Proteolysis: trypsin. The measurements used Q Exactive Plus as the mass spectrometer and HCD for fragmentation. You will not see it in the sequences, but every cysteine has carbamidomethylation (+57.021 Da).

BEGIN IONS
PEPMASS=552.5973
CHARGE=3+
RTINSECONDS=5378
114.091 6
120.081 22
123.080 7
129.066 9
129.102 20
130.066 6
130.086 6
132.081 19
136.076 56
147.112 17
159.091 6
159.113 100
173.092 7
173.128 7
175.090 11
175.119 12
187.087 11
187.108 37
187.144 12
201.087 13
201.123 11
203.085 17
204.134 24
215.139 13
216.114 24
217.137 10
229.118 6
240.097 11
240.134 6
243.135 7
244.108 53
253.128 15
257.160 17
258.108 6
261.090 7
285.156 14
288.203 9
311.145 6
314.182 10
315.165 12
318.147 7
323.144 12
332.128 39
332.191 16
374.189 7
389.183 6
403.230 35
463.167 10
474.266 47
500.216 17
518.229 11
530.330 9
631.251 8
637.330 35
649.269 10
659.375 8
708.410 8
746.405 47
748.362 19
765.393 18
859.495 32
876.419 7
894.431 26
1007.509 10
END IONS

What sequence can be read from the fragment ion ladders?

Since the precursor at m/z 552.5973 has charge 3+, its neutral mass is 1654.770 Da.

y series read C-terminus first; origin at water plus a proton (19.018):
y1 147.112: +128.094 = K
y2 204.134: +57.022 = G
y3 332.191: +128.057 = Q
y4 403.230: +71.039 = A
y5 474.266: +71.036 = A
y6 637.330: +163.064 = Y
y7 765.393: +128.063 = Q
y8 894.431: +129.038 = E
y9 1007.509: +113.078 = L/I
Step from the last y ion to MH+: 648.27 = residues not identified by this step

b fragments, read from the N-terminus, starting with one proton (1.007):
b2 187.108: +186.101 = a gap, perhaps S + V
b3 318.147: +131.039 = M
b4 389.183: +71.036 = A
b5 518.229: +129.046 = E
b6 649.269: +131.040 = M

Combined: {186.101}MAEMLEQYAAQGK. These steps give only the mass of each gap. Each L may be isoleucine.

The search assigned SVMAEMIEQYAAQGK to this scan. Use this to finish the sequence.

Gap 186.101 -> SV (186.100)
Calculated mass 1654.769 Da; observed 1654.770 Da.

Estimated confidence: 0.99
Annotated peaks:
129.102,y1-H2O+
130.086,y1-NH3+
136.076,immonium Y
147.112,y1+
159.113,a2+
173.092,internal AE-CO
175.090,internal MA-CO
187.108,b2+
201.087,internal AE
203.085,internal MA
204.134,y2+
215.139,internal IE-CO
240.097,internal EQ-H2O
243.135,internal IE
258.108,internal EQ
261.090,internal EM
314.182,y3-H2O+
315.165,y3-NH3+
318.147,b3+
332.128,internal MAE
332.191,y3+
389.183,b4+
403.230,y4+
463.167,internal MAEM
474.266,y5+
500.216,b5-H2O+
518.229,b5+
631.251,b6-H2O+
637.330,y6+
649.269,b6+
748.362,y7-NH3+
765.393,y7+
876.419,y8-H2O+
894.431,y8+
1007.509,y9+